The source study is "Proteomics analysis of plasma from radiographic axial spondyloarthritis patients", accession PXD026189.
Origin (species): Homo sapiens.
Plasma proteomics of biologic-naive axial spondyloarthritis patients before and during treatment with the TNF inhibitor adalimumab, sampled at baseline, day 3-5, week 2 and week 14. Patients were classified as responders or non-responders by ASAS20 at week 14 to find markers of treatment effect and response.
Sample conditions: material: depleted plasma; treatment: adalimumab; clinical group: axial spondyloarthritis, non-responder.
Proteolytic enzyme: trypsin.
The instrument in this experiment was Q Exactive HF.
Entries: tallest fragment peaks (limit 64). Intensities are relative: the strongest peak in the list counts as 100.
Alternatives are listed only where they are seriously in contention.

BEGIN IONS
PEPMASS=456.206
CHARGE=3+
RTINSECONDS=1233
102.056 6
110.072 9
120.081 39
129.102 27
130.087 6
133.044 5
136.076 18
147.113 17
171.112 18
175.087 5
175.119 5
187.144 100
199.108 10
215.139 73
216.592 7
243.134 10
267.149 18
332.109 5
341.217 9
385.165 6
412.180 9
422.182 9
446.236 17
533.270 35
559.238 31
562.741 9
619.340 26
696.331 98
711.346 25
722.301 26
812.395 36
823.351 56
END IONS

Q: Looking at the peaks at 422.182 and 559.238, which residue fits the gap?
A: A residue mass of 137.059, that of histidine (H), matches the observed gap of 137.056.

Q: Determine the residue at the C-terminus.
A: Arginine (R).

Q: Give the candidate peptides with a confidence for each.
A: LEDSVTYHC(cam)SR
Estimated confidence: 0.99

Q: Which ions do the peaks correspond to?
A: {"215.139": "a2", "823.351": "y6", "559.238": "y4", "722.301": "y5", "136.076": "imm Y", "243.134": "b2", "562.741": "y9^2+", "422.182": "y3", "110.072": "imm H", "412.180": "y6^2+", "102.056": "imm E", "332.109": "int EDS", "133.044": "imm C(cam)", "175.119": "y1"}

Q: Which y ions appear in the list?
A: y1, y3, y4, y5, y6 and y9.